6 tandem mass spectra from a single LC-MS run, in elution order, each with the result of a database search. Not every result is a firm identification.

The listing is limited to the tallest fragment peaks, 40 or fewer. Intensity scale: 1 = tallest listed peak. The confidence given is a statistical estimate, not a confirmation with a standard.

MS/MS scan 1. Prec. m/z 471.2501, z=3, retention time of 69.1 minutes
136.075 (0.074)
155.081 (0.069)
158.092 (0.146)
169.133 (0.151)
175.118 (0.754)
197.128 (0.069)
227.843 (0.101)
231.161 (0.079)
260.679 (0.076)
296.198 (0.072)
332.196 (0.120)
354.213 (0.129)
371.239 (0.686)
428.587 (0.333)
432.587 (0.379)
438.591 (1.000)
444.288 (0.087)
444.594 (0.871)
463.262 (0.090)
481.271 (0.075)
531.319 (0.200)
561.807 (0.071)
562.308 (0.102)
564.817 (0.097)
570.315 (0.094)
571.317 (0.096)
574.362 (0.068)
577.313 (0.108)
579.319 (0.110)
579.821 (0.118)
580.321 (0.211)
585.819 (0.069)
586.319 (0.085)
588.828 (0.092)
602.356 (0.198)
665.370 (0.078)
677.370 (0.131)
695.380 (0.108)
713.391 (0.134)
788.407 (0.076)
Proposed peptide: [+304.2071]-RSAPGST[+79.9663]PVR (moderate); [+304.2071]-RSAPGS[+79.9663]TPVR (very low)
Taxon: Homo sapiens
Matched peaks (first sequence): precursor-H3PO4+++ (438.591), y1 (175.118), y3 (371.239), b2-NH3 (531.319), b3-NH3 (602.356), internal PV-CO (169.133), y1-NH3 (158.092), y3-NH3 (354.213), y7-H3PO4 (695.380), b1++ (231.161), internal PG (155.081), internal PV (197.128)

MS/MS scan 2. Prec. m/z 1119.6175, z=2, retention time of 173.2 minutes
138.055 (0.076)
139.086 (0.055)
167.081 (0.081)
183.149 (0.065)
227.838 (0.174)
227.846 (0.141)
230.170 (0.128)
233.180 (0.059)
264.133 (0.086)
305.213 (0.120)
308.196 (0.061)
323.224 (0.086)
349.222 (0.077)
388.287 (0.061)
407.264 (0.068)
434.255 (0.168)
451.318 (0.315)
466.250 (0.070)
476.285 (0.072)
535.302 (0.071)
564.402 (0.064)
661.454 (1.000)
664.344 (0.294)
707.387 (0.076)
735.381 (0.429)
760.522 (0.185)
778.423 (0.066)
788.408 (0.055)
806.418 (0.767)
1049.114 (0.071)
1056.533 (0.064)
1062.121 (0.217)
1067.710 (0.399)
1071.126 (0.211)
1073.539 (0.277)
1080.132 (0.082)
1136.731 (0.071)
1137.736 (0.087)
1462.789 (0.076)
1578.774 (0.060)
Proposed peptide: [+304.2071]-ETEAAPTS[+79.9663]PPIVPLK[+304.2071] (high)
Mods: a TMTpro tag on the N-terminus, phosphorylation on S8 and a TMTpro tag on K15
Taxon: Homo sapiens
Matched peaks: y3 (661.454), b5 (806.418), b4 (735.381), y7 (1067.710), y1 (451.318), b3 (664.344), b8-H3PO4 (1073.539), y4 (760.522), b1 (434.255), cleaved tag (305.213), y8-H3PO4 M+1 (1137.736), a4 (707.387), y8-H3PO4 (1136.731), b2 (535.302), internal PPIV (407.264), a5 (778.423), y2 (564.402), internal PPI (308.196), b5-H2O (788.408)

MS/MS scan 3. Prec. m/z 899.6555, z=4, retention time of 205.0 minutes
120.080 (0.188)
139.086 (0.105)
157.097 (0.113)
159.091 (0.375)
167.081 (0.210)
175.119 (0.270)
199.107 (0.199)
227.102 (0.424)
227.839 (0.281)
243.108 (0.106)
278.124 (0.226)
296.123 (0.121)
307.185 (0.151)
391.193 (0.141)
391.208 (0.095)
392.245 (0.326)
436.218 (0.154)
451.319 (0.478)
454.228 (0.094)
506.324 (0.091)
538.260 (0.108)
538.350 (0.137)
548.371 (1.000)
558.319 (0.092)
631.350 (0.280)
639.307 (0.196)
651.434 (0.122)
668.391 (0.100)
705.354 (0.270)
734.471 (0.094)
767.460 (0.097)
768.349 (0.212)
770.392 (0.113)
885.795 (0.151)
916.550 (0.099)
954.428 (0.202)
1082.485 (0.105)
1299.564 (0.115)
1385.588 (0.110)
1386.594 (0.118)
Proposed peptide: [+304.2071]-SPS[+79.9663]M[+15.9949]PSLNQTWPELNQSSEQWETFSER (moderate); [+304.2071]-SPSM[+15.9949]PSLNQT[+79.9663]WPELNQSSEQWETFSER (very low); [+304.2071]-SPSM[+15.9949]PS[+79.9663]LNQTWPELNQSSEQWETFSER (very low)
Taxon: Homo sapiens
Matched peaks (first sequence): W immonium (159.091), b1 (392.245), y1 (175.119), b4-H3PO4 (705.354), y6 (768.349), y7 (954.428), y5 (639.307), F immonium (120.080), y3 (391.193), y11 M+1 (1386.594), y11 (1385.588), y4 (538.260), y8 (1082.485), internal PELN (454.228), b3-H3PO4 (558.319)

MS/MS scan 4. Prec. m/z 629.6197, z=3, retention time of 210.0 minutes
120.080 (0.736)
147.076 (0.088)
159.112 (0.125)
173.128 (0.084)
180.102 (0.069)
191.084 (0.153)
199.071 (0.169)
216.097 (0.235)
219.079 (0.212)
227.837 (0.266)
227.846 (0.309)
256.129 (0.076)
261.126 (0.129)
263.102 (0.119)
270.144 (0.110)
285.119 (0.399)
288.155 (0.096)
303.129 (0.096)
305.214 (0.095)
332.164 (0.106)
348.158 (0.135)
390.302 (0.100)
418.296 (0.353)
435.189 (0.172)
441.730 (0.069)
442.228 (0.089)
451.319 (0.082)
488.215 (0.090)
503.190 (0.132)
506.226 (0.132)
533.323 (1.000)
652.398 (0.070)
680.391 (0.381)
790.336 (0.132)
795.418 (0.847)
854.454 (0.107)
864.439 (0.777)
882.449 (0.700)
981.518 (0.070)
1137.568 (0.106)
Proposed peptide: [+304.2071]-IDFDSVSSIM[+15.9949]ASS[+79.9663]Q (moderate); [+304.2071]-IDFDSVS[+79.9663]SIM[+15.9949]ASSQ (very low); [+304.2071]-IDFDSVSSIM[+15.9949]AS[+79.9663]SQ (very low); [+304.2071]-IDFDSVSS[+79.9663]IM[+15.9949]ASSQ (very low)
Taxon: Homo sapiens
Matched peaks (first sequence): b2 (533.323), b4 (795.418), b5-H2O (864.439), F immonium (120.080), b5 (882.449), b3 (680.391), b1 (418.296), y2-H3PO4 (216.097), internal M[+15.9949]A (219.079), internal SSIM[+15.9949] (435.189), internal M[+15.9949]A-CO (191.084), internal SIM[+15.9949] (348.158), internal IM[+15.9949] (261.126), internal DF (263.102), internal SSI-H2O (270.144), a5 (854.454), internal IM[+15.9949]A (332.164), b8-H2O (1137.568), a1 (390.302), y3-H3PO4 (303.129), internal SSI (288.155), cleaved tag (305.214), y1 (147.076), a3 (652.398), b6 (981.518)

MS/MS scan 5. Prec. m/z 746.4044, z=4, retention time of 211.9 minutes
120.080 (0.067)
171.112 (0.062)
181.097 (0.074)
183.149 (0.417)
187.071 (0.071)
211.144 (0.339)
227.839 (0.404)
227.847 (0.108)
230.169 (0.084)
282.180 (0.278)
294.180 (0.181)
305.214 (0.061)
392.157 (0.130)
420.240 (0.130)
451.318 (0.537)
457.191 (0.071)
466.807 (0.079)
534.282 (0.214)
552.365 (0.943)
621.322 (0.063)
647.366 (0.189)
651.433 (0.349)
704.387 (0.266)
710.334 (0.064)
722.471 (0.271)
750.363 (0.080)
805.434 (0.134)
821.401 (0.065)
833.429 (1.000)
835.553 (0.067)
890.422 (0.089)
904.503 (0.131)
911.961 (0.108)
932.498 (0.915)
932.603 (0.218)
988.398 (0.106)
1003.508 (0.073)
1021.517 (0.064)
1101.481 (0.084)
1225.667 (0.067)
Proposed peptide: [+304.2071]-DNLGEVPLT[+79.9663]PTEEASLPLAVTK[+304.2071] (moderate); [+304.2071]-DNLGEVPLTPT[+79.9663]EEASLPLAVTK[+304.2071] (very low); [+304.2071]-DNLGEVPLTPTEEAS[+79.9663]LPLAVTK[+304.2071] (very low)
Taxon: Homo sapiens
Matched peaks (first sequence): b5 (833.429), y2 (552.365), b6 (932.498), y1 (451.318), internal PL-CO (183.149), y3 (651.433), internal PL (211.144), internal PLA (282.180), y4 (722.471), b4 (704.387), y6 (932.603), b2 (534.282), b3 (647.366), a5 (805.434), a6 (904.503), internal PLT[+79.9663] (392.157), b1 (420.240), y6++ (466.807), internal PTEE (457.191), internal GE (187.071), y5 (835.553), b9-H3PO4 (1225.667), internal LG (171.112), cleaved tag (305.214)

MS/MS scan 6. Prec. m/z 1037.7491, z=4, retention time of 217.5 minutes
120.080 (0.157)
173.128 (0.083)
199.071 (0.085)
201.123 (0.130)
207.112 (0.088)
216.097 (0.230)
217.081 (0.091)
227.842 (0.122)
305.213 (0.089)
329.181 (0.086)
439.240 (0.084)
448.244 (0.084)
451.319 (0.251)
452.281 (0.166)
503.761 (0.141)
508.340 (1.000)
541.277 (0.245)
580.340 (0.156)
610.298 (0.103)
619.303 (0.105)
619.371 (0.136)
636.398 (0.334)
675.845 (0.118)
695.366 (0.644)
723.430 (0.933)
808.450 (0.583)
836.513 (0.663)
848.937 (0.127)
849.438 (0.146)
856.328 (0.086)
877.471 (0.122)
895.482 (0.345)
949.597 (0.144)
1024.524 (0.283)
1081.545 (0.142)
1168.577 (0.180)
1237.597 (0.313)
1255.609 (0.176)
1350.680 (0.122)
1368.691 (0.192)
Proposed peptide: [+304.2071]-FQDLSEGSSISQLSFAEDIS[+79.9663]ADEDDQILSQGK[+304.2071] (low); [+304.2071]-FQDLSEGSSISQLS[+79.9663]FAEDISADEDDQILSQGK[+304.2071] (very low); [+304.2071]-FQDLSEGSSIS[+79.9663]QLSFAEDISADEDDQILSQGK[+304.2071] (very low)
Taxon: Homo sapiens
Matched peaks (first sequence): y2 (508.340), y4 (723.430), y5 (836.513), b3 (695.366), b4 (808.450), b5 (895.482), y3 (636.398), b9-H2O (1237.597), b6 (1024.524), y1 (451.319), internal SQ (216.097), b10 (1368.691), b8 (1168.577), b9 (1255.609), b1 (452.281), F immonium (120.080), b2 (580.340), y6 (949.597), b7 (1081.545), y3-NH3 (619.371), internal LS (201.123), b5-H2O (877.471), b10-H2O (1350.680), internal SE (217.081), cleaved tag (305.213), internal ISQ (329.181), internal SE-H2O (199.071), internal LS-CO (173.128)

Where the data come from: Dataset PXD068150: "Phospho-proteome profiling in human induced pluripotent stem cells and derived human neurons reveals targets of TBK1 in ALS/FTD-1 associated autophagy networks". Derived from Homo sapiens. Protease: trypsin. How were the ions fragmented? By HCD.